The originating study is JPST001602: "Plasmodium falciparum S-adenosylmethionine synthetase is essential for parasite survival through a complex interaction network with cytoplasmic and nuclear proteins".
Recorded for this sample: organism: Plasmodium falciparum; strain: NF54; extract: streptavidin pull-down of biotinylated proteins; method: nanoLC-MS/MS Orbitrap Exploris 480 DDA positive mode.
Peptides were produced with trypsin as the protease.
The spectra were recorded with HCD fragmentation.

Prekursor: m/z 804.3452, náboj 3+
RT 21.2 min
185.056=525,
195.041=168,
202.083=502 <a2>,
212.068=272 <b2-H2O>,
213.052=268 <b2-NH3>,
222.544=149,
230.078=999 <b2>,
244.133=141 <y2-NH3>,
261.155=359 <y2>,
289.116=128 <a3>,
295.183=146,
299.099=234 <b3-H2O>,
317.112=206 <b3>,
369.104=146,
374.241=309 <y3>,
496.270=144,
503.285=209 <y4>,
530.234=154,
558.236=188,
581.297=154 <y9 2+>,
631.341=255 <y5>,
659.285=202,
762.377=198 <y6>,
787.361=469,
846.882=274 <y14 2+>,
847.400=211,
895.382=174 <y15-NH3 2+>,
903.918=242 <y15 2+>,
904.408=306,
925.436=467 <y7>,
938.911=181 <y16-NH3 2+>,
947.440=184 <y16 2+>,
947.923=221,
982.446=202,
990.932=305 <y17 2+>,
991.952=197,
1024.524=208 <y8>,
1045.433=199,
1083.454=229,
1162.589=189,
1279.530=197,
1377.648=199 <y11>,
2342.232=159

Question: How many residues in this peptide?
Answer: 21 residues.

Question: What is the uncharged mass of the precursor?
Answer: Take the m/z, subtract 1.00728, multiply what remains by 3, and you get 2410.014 Da.

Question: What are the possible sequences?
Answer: DNSNSSNSNNSEHVYMQELNK (high, 99%)

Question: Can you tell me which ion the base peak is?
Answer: mz=230.078; ion=b2; description=the first 2 residues (DN), charge 1+

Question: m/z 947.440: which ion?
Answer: m/z 947.440 is labelled y16 2+, which refers to the last 16 residues (SNSNNSEHVYMQELNK), charge 2+.